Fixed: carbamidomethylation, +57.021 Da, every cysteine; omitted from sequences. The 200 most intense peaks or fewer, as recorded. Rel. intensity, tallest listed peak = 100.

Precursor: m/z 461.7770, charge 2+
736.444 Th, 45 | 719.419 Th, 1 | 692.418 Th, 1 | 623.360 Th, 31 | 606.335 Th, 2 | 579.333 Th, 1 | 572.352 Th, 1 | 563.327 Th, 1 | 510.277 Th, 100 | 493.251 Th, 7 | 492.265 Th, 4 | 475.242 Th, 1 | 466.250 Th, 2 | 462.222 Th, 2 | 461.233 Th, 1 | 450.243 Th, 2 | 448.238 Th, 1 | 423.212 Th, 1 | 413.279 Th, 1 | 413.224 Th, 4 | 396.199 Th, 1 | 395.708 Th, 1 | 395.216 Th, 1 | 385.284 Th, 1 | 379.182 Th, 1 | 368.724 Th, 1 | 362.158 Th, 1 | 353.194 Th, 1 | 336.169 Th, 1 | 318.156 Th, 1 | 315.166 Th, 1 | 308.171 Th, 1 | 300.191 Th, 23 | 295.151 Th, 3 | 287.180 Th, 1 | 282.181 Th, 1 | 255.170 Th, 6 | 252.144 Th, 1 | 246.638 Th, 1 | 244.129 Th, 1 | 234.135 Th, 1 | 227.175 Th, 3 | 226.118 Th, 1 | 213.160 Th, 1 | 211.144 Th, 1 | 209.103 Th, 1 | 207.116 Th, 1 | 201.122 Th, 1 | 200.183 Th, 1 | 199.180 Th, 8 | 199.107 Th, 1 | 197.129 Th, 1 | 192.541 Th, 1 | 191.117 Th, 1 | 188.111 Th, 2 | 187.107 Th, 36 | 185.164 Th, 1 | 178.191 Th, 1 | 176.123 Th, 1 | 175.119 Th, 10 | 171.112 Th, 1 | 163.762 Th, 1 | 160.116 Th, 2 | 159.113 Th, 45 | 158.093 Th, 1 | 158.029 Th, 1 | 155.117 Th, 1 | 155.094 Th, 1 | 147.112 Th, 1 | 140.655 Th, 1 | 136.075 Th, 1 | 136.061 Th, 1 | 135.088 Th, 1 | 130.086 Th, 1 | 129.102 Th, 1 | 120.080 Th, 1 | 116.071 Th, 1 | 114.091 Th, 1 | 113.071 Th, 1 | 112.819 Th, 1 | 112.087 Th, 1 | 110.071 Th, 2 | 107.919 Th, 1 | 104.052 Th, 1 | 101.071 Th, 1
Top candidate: SVLLPTHR (0.99)
PTMs: none
Monoisotopic mass: 921.5396 Da
Mass error: -0.2 ppm
Matched intensity: 91%
Bonds covered: 5 of 7
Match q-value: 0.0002
Observed mass: 921.539 Da
Peaks accounted for: {"510.28": "y4", "159.11": "a2", "736.44": "y6", "187.11": "b2", "623.36": "y5", "300.19": "b3", "175.12": "y1", "199.18": "int(LL-CO)", "493.25": "y4-NH3", "413.22": "y3", "492.27": "y4-H2O", "227.18": "int(LL)", "295.15": "y2-NH3", "110.07": "Imm-H", "188.11": "b2 13C", "160.12": "a2 13C", "606.34": "y5-NH3", "213.16": "int(VL)", "719.42": "y6-NH3", "282.18": "b3-H2O", "396.20": "y3-NH3", "185.16": "int(VL-CO)", "158.09": "y1-NH3", "395.22": "y3-H2O", "200.18": "int(LL-CO) 13C", "112.09": "Imm-R-NH3", "199.11": "int(PT)", "246.64": "y4-H2O++", "413.28": "b4", "176.12": "y1 13C", "368.72": "y6++", "211.14": "int(LP)", "171.11": "int(PT-CO)"}

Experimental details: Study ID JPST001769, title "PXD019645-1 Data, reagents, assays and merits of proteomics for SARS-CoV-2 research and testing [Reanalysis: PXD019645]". The protease here was trypsin. The instrument in this experiment was Orbitrap Fusion Lumos.